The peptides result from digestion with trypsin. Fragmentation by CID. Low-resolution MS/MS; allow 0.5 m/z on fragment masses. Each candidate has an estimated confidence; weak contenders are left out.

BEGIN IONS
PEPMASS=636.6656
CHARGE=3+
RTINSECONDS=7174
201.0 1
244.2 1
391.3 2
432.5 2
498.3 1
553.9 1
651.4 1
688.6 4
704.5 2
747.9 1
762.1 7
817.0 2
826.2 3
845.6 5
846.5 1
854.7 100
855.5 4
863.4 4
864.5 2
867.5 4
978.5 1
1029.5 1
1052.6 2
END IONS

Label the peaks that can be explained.
y5 at 651.4, y7 at 863.4, y8 at 978.5, y12++ at 688.6, y13++ at 762.1, y14++ at 826.2, y15++ at 854.7, y7 isotope at 864.5

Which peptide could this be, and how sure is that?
{"SIGQFLVGKDPDIFDEK": "99%"}